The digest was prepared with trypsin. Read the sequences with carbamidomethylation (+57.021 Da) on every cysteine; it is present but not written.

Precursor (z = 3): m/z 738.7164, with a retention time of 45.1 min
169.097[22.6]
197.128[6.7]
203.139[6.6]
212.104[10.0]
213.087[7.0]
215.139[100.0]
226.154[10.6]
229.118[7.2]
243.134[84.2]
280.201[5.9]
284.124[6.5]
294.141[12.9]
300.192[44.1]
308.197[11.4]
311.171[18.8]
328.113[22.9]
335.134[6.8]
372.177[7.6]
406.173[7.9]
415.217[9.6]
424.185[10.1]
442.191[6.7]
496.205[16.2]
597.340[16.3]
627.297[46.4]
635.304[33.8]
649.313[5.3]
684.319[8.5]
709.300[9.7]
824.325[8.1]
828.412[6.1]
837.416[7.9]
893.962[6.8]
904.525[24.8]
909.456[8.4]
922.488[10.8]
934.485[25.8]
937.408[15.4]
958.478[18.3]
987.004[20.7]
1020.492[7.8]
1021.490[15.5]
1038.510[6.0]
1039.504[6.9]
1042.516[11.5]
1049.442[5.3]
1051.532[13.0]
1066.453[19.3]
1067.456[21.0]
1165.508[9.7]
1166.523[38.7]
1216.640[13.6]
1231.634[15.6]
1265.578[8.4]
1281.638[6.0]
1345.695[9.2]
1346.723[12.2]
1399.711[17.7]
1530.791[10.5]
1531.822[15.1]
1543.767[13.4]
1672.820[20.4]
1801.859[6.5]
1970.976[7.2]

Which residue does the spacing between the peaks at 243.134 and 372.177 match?
Gap: 129.043 | Match: glutamate (E) | Residue mass: 129.043

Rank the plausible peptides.
IEEGPSAPKENKPPIPDDPAI
Certainty: 99%

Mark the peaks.
- 203.139: y2
- 215.139: a2
- 243.134: b2
- 284.124: int EGP
- 300.192: y3
- 308.197: int PPI
- 328.113: int PDD
- 372.177: b3
- 415.217: y4
- 496.205: int PDDPA
- 627.297: y6
- 635.304: int PPIPDD
- 684.319: b7
- 934.485: y9
- 1020.492: b10-H2O
- 1021.490: b10-NH3
- 1038.510: b10
- 1042.516: y20-NH3++

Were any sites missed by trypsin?
1, on the C-terminal side of K9.

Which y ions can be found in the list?
y2, y3, y4, y6 and y9.

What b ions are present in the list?
b2, b3, b7 and b10.

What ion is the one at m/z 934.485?
Ion y9 is the peak at m/z 934.485: the last 9 residues (PPIPDDPAI), charge 1+.